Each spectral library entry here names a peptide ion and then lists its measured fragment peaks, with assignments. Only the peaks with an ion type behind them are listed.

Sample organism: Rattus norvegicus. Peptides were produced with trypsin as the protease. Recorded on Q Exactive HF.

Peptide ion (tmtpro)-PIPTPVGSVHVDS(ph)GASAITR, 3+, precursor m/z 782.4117
BEGIN PEAKS
110.071;0.93 "imm. H",
175.119;0.18 "y1",
209.140;0.15 "int(VH-CO)",
237.134;0.12 "int(VH)",
254.150;0.12 "int(PVG)",
305.214;0.14 "intact tag",
487.356;0.24 "a2",
515.351;1.00 "b2",
675.378;0.32 "y7",
695.442;0.19 "b4-H2O",
713.451;0.78 "b4",
744.399;0.29 "y8-H3PO4",
859.425;0.96 "y9-H3PO4",
909.572;0.13 "b6",
957.404;0.10 "y9",
958.494;0.69 "y10-H3PO4",
1035.615;0.21 "b8-H2O",
1053.627;0.22 "b8",
1056.472;0.10 "y10",
1095.553;0.82 "y11-H3PO4",
1134.684;0.16 "b9-H2O",
1152.694;0.36 "b9",
1193.529;0.24 "y11",
1289.753;0.31 "b10",
1338.674;0.29 "y14-H3PO4",
1534.796;0.46 "y16-H3PO4",
1732.895;0.37 "y18-H3PO4"
END PEAKS
Estimated probability: 0.95

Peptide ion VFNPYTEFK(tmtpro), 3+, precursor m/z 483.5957
BEGIN PEAKS
120.081;1.00 "imm. F",
136.076;0.30 "imm. Y",
212.103;0.03 "int(NP)",
213.087;0.03 "int(TE-H2O)",
219.149;0.12 "a2",
231.097;0.05 "int(TE)",
233.128;0.12 "int(PY-CO)",
247.144;0.08 "b2",
261.123;0.05 "int(PY)",
262.118;0.06 "int(FN)",
299.697;0.04 "y2^2",
305.214;0.06 "intact tag",
344.160;0.11 "b3-NH3",
361.187;0.10 "b3",
362.171;0.03 "int(PYT)",
406.229;0.06 "y4-NH3^2",
451.319;0.60 "y1",
458.239;0.05 "b4",
598.388;0.32 "y2",
709.418;0.03 "y3-H2O",
727.428;0.08 "y3",
828.477;0.05 "y4"
END PEAKS
Estimated probability: 0.99

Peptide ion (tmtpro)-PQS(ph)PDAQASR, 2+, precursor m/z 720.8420
BEGIN PEAKS
112.087;0.08 "imm. R-NH3",
175.119;0.44 "y1",
305.214;0.30 "intact tag",
461.247;0.12 "y4",
530.326;0.13 "b2",
532.284;0.99 "y5",
599.346;0.55 "b3-H3PO4",
744.363;1.00 "y7",
811.428;0.19 "b5-H3PO4",
813.383;0.11 "y8-H3PO4",
882.463;0.08 "b6-H3PO4",
909.404;0.11 "b5",
1440.680;0.66 "prec"
END PEAKS
Estimated probability: 0.99